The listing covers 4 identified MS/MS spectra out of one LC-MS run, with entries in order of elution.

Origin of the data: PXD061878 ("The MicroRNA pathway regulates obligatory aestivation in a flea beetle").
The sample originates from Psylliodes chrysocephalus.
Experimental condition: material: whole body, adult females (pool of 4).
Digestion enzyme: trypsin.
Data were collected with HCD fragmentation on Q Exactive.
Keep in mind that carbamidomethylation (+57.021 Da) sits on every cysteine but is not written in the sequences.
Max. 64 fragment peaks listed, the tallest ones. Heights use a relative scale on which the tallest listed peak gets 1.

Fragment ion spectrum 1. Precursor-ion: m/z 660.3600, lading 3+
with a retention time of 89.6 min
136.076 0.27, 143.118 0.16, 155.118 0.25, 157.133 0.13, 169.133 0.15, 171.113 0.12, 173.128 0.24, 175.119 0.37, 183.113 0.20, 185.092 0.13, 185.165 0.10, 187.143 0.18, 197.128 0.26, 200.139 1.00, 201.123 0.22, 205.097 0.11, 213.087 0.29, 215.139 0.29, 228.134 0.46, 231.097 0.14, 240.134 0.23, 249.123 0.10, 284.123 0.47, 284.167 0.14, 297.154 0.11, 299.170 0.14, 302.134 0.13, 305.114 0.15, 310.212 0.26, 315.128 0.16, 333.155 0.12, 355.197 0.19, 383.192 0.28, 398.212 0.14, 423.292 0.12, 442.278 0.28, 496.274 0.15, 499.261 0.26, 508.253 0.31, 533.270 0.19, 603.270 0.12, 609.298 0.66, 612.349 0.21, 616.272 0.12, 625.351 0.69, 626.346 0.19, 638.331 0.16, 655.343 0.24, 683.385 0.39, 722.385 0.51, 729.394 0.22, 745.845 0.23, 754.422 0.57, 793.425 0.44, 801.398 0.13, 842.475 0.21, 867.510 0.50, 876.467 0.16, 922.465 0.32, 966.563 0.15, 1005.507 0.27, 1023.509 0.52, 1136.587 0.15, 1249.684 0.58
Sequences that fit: {"FGQSLPVLITEALTFADR as its M+1 isotope": "99%"}
Modified residues: none
Backbone bonds with an ion: 12 of 17
Ions assigned:
136.076 0.27 <unassigned>, 143.118 0.16 <unassigned>, 155.118 0.25 <unassigned>, 157.133 0.13 <unassigned>, 169.133 0.15 <unassigned>, 171.113 0.12 <unassigned>, 173.128 0.24 <unassigned>, 175.119 0.37 <y(1)>, 183.113 0.20 <unassigned>, 185.092 0.13 <unassigned>, 185.165 0.10 <unassigned>, 187.143 0.18 <unassigned>, 197.128 0.26 <unassigned>, 200.139 1.00 <unassigned>, 201.123 0.22 <unassigned>, 205.097 0.11 <b(2)>, 213.087 0.29 <unassigned>, 215.139 0.29 <unassigned>, 228.134 0.46 <unassigned>, 231.097 0.14 <unassigned>, 240.134 0.23 <unassigned>, 249.123 0.10 <unassigned>, 284.123 0.47 <TEA-H2O internal>, 284.167 0.14 <unassigned>, 297.154 0.11 <unassigned>, 299.170 0.14 <unassigned>, 302.134 0.13 <TEA internal>, 305.114 0.15 <unassigned>, 310.212 0.26 <LPV internal>, 315.128 0.16 <unassigned>, 333.155 0.12 <b(3)>, 355.197 0.19 <unassigned>, 383.192 0.28 <unassigned>, 398.212 0.14 <unassigned>, 423.292 0.12 <unassigned>, 442.278 0.28 <unassigned>, 496.274 0.15 <unassigned>, 499.261 0.26 <unassigned>, 508.253 0.31 <y(4)>, 533.270 0.19 <b(5)>, 603.270 0.12 <unassigned>, 609.298 0.66 <y(5)>, 612.349 0.21 <unassigned>, 616.272 0.12 <unassigned>, 625.351 0.69 <y(11) 2+>, 626.346 0.19 <unassigned>, 638.331 0.16 <unassigned>, 655.343 0.24 <unassigned>, 683.385 0.39 <unassigned>, 722.385 0.51 <y(6)>, 729.394 0.22 <b(7)>, 745.845 0.23 <unassigned>, 754.422 0.57 <unassigned>, 793.425 0.44 <y(7)>, 801.398 0.13 <unassigned>, 842.475 0.21 <b(8)>, 867.510 0.50 <unassigned>, 876.467 0.16 <unassigned>, 922.465 0.32 <y(8)>, 966.563 0.15 <unassigned>, 1005.507 0.27 <y(9)-H2O>, 1023.509 0.52 <y(9)>, 1136.587 0.15 <y(10)>, 1249.684 0.58 <y(11)>

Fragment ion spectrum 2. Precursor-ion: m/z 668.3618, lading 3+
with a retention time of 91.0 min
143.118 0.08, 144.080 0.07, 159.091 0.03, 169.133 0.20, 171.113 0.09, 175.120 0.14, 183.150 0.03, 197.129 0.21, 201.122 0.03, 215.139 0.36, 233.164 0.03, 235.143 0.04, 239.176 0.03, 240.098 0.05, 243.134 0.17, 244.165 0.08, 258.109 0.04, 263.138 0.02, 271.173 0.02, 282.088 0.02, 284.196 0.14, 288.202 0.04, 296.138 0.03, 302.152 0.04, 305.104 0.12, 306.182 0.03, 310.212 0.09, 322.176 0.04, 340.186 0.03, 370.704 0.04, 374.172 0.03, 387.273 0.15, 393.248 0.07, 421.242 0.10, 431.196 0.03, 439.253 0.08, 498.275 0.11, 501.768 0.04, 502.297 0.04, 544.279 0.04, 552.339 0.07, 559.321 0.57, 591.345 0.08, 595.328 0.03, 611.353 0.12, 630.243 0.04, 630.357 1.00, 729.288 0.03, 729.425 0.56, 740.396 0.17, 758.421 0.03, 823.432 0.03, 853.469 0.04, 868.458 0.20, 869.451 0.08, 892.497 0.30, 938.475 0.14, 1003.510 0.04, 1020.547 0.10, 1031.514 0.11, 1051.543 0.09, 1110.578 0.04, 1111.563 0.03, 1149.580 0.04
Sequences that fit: {"ELPVLGMLEQYVAGDVIR as its M+1 isotope": "99%"}
Modified residues: none
Backbone bonds with an ion: 15 of 17
Ions assigned:
143.118 0.08 <LG-CO internal>, 144.080 0.07 <unassigned>, 159.091 0.03 <unassigned>, 169.133 0.20 <PV-CO internal>, 171.113 0.09 <LG internal>, 175.120 0.14 <y(1)>, 183.150 0.03 <unassigned>, 197.129 0.21 <PV internal>, 201.122 0.03 <unassigned>, 215.139 0.36 <a(2)>, 233.164 0.03 <unassigned>, 235.143 0.04 <YV-CO internal>, 239.176 0.03 <unassigned>, 240.098 0.05 <EQ-H2O internal>, 243.134 0.17 <b(2)>, 244.165 0.08 <unassigned>, 258.109 0.04 <EQ internal>, 263.138 0.02 <YV internal>, 271.173 0.02 <y(2)-NH3>, 282.088 0.02 <unassigned>, 284.196 0.14 <unassigned>, 288.202 0.04 <y(2)>, 296.138 0.03 <unassigned>, 302.152 0.04 <LGM internal>, 305.104 0.12 <unassigned>, 306.182 0.03 <unassigned>, 310.212 0.09 <LPV internal>, 322.176 0.04 <b(3)-H2O>, 340.186 0.03 <b(3)>, 370.704 0.04 <unassigned>, 374.172 0.03 <MLE internal>, 387.273 0.15 <y(3)>, 393.248 0.07 <unassigned>, 421.242 0.10 <b(4)-H2O>, 431.196 0.03 <GMLE internal>, 439.253 0.08 <b(4)>, 498.275 0.11 <PVLGM internal>, 501.768 0.04 <y(9)-H2O 2+>, 502.297 0.04 <y(4)>, 544.279 0.04 <unassigned>, 552.339 0.07 <b(5)>, 559.321 0.57 <y(5)>, 591.345 0.08 <b(6)-H2O>, 595.328 0.03 <unassigned>, 611.353 0.12 <PVLGML internal>, 630.243 0.04 <unassigned>, 630.357 1.00 <y(6)>, 729.288 0.03 <unassigned>, 729.425 0.56 <y(7)>, 740.396 0.17 <b(7)>, 758.421 0.03 <unassigned>, 823.432 0.03 <y(15)-NH3 2+>, 853.469 0.04 <b(8)>, 868.458 0.20 <unassigned>, 869.451 0.08 <unassigned>, 892.497 0.30 <y(8)>, 938.475 0.14 <unassigned>, 1003.510 0.04 <y(9)-NH3>, 1020.547 0.10 <y(9)>, 1031.514 0.11 <unassigned>, 1051.543 0.09 <unassigned>, 1110.578 0.04 <b(10)>, 1111.563 0.03 <unassigned>, 1149.580 0.04 <y(10)>

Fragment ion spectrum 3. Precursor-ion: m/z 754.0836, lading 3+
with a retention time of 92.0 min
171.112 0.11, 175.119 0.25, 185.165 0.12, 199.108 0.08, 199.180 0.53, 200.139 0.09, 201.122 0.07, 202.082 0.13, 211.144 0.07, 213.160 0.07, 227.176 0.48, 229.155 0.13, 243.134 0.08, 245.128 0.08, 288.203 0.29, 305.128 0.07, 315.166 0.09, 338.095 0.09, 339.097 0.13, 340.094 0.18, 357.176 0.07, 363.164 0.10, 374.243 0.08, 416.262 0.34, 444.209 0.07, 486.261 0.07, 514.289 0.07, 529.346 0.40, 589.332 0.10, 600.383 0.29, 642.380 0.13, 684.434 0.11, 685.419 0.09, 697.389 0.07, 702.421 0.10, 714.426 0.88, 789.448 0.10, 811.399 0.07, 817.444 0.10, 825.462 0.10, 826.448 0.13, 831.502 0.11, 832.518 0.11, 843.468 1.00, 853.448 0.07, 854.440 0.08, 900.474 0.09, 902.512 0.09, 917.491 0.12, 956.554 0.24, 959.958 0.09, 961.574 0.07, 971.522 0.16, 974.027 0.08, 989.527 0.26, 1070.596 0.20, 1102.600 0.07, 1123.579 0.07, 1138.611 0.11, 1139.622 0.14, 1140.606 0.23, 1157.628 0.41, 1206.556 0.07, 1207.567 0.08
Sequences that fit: {"LLFSQLDTAISNLENALQLR as its M+1 isotope": "99%"}
Modified residues: none
Backbone bonds with an ion: 16 of 19
Ions assigned:
171.112 0.11 <unassigned>, 175.119 0.25 <y(1)>, 185.165 0.12 <unassigned>, 199.108 0.08 <unassigned>, 199.180 0.53 <a(2)>, 200.139 0.09 <unassigned>, 201.122 0.07 <IS internal>, 202.082 0.13 <SN internal>, 211.144 0.07 <unassigned>, 213.160 0.07 <unassigned>, 227.176 0.48 <b(2)>, 229.155 0.13 <unassigned>, 243.134 0.08 <LE internal>, 245.128 0.08 <unassigned>, 288.203 0.29 <y(2)>, 305.128 0.07 <unassigned>, 315.166 0.09 <ISN internal>, 338.095 0.09 <unassigned>, 339.097 0.13 <unassigned>, 340.094 0.18 <unassigned>, 357.176 0.07 <QLD internal>, 363.164 0.10 <FSQ internal>, 374.243 0.08 <b(3)>, 416.262 0.34 <y(3)>, 444.209 0.07 <SQLD internal>, 486.261 0.07 <unassigned>, 514.289 0.07 <unassigned>, 529.346 0.40 <y(4)>, 589.332 0.10 <b(5)>, 600.383 0.29 <y(5)>, 642.380 0.13 <unassigned>, 684.434 0.11 <unassigned>, 685.419 0.09 <unassigned>, 697.389 0.07 <unassigned>, 702.421 0.10 <b(6)>, 714.426 0.88 <y(6)>, 789.448 0.10 <a(7)>, 811.399 0.07 <unassigned>, 817.444 0.10 <b(7)>, 825.462 0.10 <y(7)-H2O>, 826.448 0.13 <y(7)-NH3>, 831.502 0.11 <unassigned>, 832.518 0.11 <unassigned>, 843.468 1.00 <y(7)>, 853.448 0.07 <unassigned>, 854.440 0.08 <unassigned>, 900.474 0.09 <unassigned>, 902.512 0.09 <unassigned>, 917.491 0.12 <unassigned>, 956.554 0.24 <y(8)>, 959.958 0.09 <unassigned>, 961.574 0.07 <unassigned>, 971.522 0.16 <b(9)-H2O>, 974.027 0.08 <unassigned>, 989.527 0.26 <b(9)>, 1070.596 0.20 <y(9)>, 1102.600 0.07 <unassigned>, 1123.579 0.07 <unassigned>, 1138.611 0.11 <unassigned>, 1139.622 0.14 <y(10)-H2O>, 1140.606 0.23 <y(10)-NH3>, 1157.628 0.41 <y(10)>, 1206.556 0.07 <unassigned>, 1207.567 0.08 <unassigned>

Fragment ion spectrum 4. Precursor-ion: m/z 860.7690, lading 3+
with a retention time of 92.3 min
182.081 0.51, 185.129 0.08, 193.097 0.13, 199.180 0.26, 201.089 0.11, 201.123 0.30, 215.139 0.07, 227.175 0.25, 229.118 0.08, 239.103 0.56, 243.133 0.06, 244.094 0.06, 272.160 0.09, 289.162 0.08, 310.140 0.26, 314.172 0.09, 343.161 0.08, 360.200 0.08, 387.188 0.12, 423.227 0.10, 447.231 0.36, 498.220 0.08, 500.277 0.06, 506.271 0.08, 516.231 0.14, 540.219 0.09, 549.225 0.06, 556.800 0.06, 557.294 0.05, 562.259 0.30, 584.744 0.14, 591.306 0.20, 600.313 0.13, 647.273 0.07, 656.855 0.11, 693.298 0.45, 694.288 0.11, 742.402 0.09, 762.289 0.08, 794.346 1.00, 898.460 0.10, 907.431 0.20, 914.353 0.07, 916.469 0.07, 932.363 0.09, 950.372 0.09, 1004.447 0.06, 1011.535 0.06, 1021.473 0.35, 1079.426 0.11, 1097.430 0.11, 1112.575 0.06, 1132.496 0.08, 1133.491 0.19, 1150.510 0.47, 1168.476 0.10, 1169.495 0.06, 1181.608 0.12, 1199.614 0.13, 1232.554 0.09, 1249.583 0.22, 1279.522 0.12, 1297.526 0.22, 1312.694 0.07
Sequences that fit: {"ILTGDLESSLTSLVENLTMDSANR as its M+1 isotope": "99%"}
Modified residues: none
Backbone bonds with an ion: 14 of 23
Ions assigned:
182.081 0.51 <unassigned>, 185.129 0.08 <unassigned>, 193.097 0.13 <unassigned>, 199.180 0.26 <a(2)>, 201.089 0.11 <unassigned>, 201.123 0.30 <SL internal>, 215.139 0.07 <LT internal>, 227.175 0.25 <b(2)>, 229.118 0.08 <DL internal>, 239.103 0.56 <unassigned>, 243.133 0.06 <LE internal>, 244.094 0.06 <EN internal>, 272.160 0.09 <LTG internal>, 289.162 0.08 <y(2)>, 310.140 0.26 <unassigned>, 314.172 0.09 <unassigned>, 343.161 0.08 <VEN internal>, 360.200 0.08 <y(3)>, 387.188 0.12 <LTGD internal>, 423.227 0.10 <unassigned>, 447.231 0.36 <y(4)>, 498.220 0.08 <unassigned>, 500.277 0.06 <b(5)>, 506.271 0.08 <unassigned>, 516.231 0.14 <unassigned>, 540.219 0.09 <unassigned>, 549.225 0.06 <unassigned>, 556.800 0.06 <unassigned>, 557.294 0.05 <unassigned>, 562.259 0.30 <y(5)>, 584.744 0.14 <unassigned>, 591.306 0.20 <unassigned>, 600.313 0.13 <unassigned>, 647.273 0.07 <unassigned>, 656.855 0.11 <unassigned>, 693.298 0.45 <y(6)>, 694.288 0.11 <unassigned>, 742.402 0.09 <b(7)>, 762.289 0.08 <unassigned>, 794.346 1.00 <y(7)>, 898.460 0.10 <b(9)-H2O>, 907.431 0.20 <y(8)>, 914.353 0.07 <unassigned>, 916.469 0.07 <b(9)>, 932.363 0.09 <unassigned>, 950.372 0.09 <unassigned>, 1004.447 0.06 <y(9)-NH3>, 1011.535 0.06 <b(10)-H2O>, 1021.473 0.35 <y(9)>, 1079.426 0.11 <unassigned>, 1097.430 0.11 <unassigned>, 1112.575 0.06 <b(11)-H2O>, 1132.496 0.08 <y(10)-H2O>, 1133.491 0.19 <y(10)-NH3>, 1150.510 0.47 <y(10)>, 1168.476 0.10 <unassigned>, 1169.495 0.06 <unassigned>, 1181.608 0.12 <unassigned>, 1199.614 0.13 <b(12)-H2O>, 1232.554 0.09 <y(11)-NH3>, 1249.583 0.22 <y(11)>, 1279.522 0.12 <unassigned>, 1297.526 0.22 <unassigned>, 1312.694 0.07 <b(13)-H2O>